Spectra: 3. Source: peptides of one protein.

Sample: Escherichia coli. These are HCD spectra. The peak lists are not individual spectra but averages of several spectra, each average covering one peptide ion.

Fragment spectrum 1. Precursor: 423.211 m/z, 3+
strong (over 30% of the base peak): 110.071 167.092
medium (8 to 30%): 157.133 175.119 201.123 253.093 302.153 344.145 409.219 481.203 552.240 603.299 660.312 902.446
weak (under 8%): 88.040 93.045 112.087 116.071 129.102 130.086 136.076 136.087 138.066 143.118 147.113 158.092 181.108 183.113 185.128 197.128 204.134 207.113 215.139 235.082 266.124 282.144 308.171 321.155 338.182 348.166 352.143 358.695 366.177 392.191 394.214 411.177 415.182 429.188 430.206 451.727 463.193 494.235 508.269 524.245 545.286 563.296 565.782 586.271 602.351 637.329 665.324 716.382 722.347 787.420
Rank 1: HDLDALH[Carbamidomethyl]AYR
Assignment confidence: 0.99
Marked peaks: 110.07: imm(H), 409.22: y3+, 302.15: y4++, 603.30: y4+, 253.09: b2+, 175.12: y1+, 157.13: AL-CO internal, 552.24: b5+, 902.45: y7+, 344.15: DLD internal, 481.20: b4+, 338.18: y2+, 394.21: y6++, 716.38: y5+, 565.78: y9++, 451.73: y7++, 787.42: y6+, 266.12: H[Carbamidomethyl]A internal, 358.70: y5++, 508.27: y8++, 665.32: b6+, 415.18: DLDA internal, 524.25: a5+, 348.17: b3-H2O+, 430.21: b7++, 136.08: imm(Y), 112.09: imm(R-NH3), 158.09: y1-NH3+, 586.27: y4-NH3+, 366.18: b3+, 637.33: a6+, 185.13: AL internal, 321.16: y2-NH3+, 235.08: b2-H2O+, 308.17: LH[Carbamidomethyl] internal, 88.04: imm(D), 392.19: y3-NH3+, 463.19: b4-H2O+, 429.19: H[Carbamidomethyl]AY internal, 494.24: DALH[Carbamidomethyl] internal

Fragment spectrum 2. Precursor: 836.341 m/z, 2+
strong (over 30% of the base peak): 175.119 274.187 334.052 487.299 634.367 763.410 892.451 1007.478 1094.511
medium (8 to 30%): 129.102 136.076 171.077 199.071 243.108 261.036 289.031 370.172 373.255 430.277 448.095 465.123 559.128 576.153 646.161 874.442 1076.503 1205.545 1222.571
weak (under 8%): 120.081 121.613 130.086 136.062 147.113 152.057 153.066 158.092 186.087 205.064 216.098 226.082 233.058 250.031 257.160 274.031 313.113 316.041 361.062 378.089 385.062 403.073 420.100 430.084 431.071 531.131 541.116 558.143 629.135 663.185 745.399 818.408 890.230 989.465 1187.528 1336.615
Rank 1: CECNQSDEEFGGVVR
Assignment confidence: 0.99
Marked peaks: 1094.51: y10+, 487.30: y5+, 634.37: y6+, 175.12: y1+, 1007.48: y9+, 763.41: y7+, 892.45: y8+, 274.19: y2+, 430.28: y4+, 1205.55: y11-NH3+, 1222.57: y11+, 874.44: y8-H2O+, 243.11: NQ internal, 373.26: y3+, 1076.50: y10-H2O+, 1336.62: y12+, 989.47: y9-H2O+, 120.08: imm(F), 745.40: y7-H2O+, 216.10: QS internal, 205.06: a2+, 158.09: y1-NH3+, 257.16: y2-NH3+, 233.06: b2+

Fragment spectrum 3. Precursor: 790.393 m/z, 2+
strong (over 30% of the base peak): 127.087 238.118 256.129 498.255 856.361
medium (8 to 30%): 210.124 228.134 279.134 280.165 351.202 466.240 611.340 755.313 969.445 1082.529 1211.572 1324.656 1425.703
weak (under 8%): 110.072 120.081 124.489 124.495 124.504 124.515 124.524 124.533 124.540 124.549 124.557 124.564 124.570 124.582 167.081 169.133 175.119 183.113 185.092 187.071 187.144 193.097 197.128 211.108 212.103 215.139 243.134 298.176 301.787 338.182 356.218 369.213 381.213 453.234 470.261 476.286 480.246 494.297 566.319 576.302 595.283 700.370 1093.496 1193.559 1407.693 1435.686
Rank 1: [Carbamidomethyl]-PTLELLTC[Carbamidomethyl]EGAYR
Assignment confidence: 0.99
Marked peaks: 127.09: a1+, 238.12: b2-H2O+, 498.26: b4+, 256.13: b2+, 856.36: y7+, 351.20: b3-H2O+, 969.45: y8+, 1324.66: y11+, 1211.57: y10+, 1082.53: y9+, 228.13: a2+, 1425.70: y12+, 611.34: b5+, 755.31: y6+, 466.24: y4+, 369.21: b3+, 175.12: y1+, 187.07: EG internal, 595.28: y5+, 470.26: a4+, 215.14: TL internal, 1193.56: y10-H2O+, 338.18: y2+, 356.22: LEL internal, 243.13: LE internal, 197.13: TL-H2O internal, 1407.69: y12-H2O+, 480.25: b4-H2O+, 187.14: TL-CO internal

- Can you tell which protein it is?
  Anthranilate synthase component 1 (trpE, P00895).

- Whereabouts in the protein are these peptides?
  PTLELLTCEGAYR (6-18), CECNQSDEEFGGVVR (236-250), HDLDALHAYR (409-418).

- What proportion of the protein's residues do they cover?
  The coverage comes to 38 of 520 residues, or 7%.